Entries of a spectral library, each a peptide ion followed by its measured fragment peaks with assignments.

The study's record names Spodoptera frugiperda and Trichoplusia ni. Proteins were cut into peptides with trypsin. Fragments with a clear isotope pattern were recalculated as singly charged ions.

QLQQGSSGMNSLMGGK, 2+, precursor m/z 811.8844
> pk 129.066 22
> pk 129.102 27 [y1-H2O]
> pk 136.076 14
> pk 147.113 24 [y1]
> pk 171.113 41
> pk 175.119 18
> pk 196.144 33
> pk 197.129 58
> pk 204.134 25 [y2]
> pk 214.155 64 [a2]
> pk 224.139 37 [b2-H2O]
> pk 225.123 33 [b2-NH3]
> pk 240.098 26
> pk 242.150 39 [b2]
> pk 257.124 15 [QQ internal]
> pk 261.156 97 [y3]
> pk 284.197 69
> pk 352.198 21 [b3-H2O]
> pk 353.181 59 [b3-NH3]
> pk 370.209 33 [b3]
> pk 392.196 77 [y4]
> pk 480.259 15 [b4-H2O]
> pk 497.283 100
> pk 505.281 22 [y5]
> pk 538.261 14 [b5-NH3]
> pk 592.313 26 [y6]
> pk 706.355 27 [y7]
> pk 748.362 45
> pk 894.417 36 [y9]
> pk 981.449 35 [y10]
> pk 1009.489 45
> pk 1068.478 21 [y11]
> pk 1074.484 18
> pk 1125.500 58 [y12]
> pk 1173.556 56
> pk 1236.540 54 [y13-NH3]
> pk 1253.569 14 [y13]
> pk 1363.610 17 [y14-H2O]
> pk 1364.590 15 [y14-NH3]
> pk 1604.748 20
Certainty: high, 99%

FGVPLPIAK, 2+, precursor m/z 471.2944
> pk 110.072 15
> pk 120.081 58 [immonium F]
> pk 129.102 31 [y1-H2O]
> pk 130.086 9 [y1-NH3]
> pk 136.076 11
> pk 147.113 27 [y1]
> pk 156.077 23
> pk 158.092 7
> pk 169.133 8
> pk 175.119 34
> pk 177.102 13 [a2]
> pk 183.149 80
> pk 197.128 13
> pk 200.139 7 [y2-H2O]
> pk 205.097 52 [b2]
> pk 211.144 100
> pk 218.150 21 [y2]
> pk 233.128 9
> pk 242.186 11
> pk 257.161 10
> pk 260.197 82
> pk 261.123 7
> pk 282.181 22 [PIA internal]
> pk 296.197 5
> pk 300.192 4
> pk 308.197 9 [PLP internal]
> pk 324.228 26 [LPI internal]
> pk 373.282 9
> pk 374.208 5
> pk 421.281 6 [PLPI internal]
> pk 428.287 91 [y4]
> pk 435.334 7
> pk 453.281 12
> pk 453.342 12
> pk 492.318 7 [PLPIA internal]
> pk 541.371 5 [y5]
> pk 568.345 6
> pk 638.423 53 [y6]
> pk 731.405 4
> pk 828.460 4
Certainty: high, 99%